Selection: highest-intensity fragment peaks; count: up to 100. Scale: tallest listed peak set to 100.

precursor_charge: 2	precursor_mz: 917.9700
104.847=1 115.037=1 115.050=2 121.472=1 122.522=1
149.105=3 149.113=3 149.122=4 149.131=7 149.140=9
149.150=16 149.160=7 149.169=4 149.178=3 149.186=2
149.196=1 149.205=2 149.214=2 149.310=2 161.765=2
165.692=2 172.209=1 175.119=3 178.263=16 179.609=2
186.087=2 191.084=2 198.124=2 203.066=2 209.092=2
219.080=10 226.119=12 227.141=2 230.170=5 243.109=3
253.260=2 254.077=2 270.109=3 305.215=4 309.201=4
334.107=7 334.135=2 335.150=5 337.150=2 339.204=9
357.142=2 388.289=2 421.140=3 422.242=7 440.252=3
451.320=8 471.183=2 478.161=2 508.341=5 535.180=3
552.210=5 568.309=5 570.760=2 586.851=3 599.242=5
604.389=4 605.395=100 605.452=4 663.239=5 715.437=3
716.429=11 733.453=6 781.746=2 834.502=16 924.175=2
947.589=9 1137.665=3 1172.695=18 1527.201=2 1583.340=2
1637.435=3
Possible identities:
- M(ox)ADSGGQPQLTQPGK(tmtpro) (firm)
Modified residues: oxidation on M1 and a TMTpro tag on K15
Chemical formula: C70[13C]7H128N20[15N]2O27S
Monoisotopic mass: 1833.9216 Da
Explained intensity: 62%
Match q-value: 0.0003
Protein match: Protein NDRG2 (Ndrg2, Q9QYG0)
Organism: Mus musculus
Order not shown by the fragments: M1-A2, P8-Q9
Peak assignments:
int. GG 115.05
int. GQ 186.09
a2 191.08
int. QP-CO 198.12
int. DS 203.07
b2 219.08
int. QP 226.12
int. GGQ 243.11
b3-CH4SO 270.11
intact tag 305.22
b3 334.11
int. PQL 339.20
b4-CH4SO 357.14
b4 421.14
int. PQLT 440.25
y1 451.32
b6-CH4SO 471.18
b5 478.16
y2 508.34
b6 535.18
int. PQLTQ 568.31
y8^2 586.85
b7-CH4SO 599.24
y3 605.40
b7 663.24
y4-NH3 716.43
y4 733.45
y5 834.50
y6 947.59
y8 1172.70

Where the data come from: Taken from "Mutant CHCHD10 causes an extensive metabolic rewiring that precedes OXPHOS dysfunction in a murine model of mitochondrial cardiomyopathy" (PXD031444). Species: Mus musculus. The sample: material: heart. Proteins were cut into peptides with trypsin. The instrument was Orbitrap Fusion Lumos, and the fragmentation method was HCD.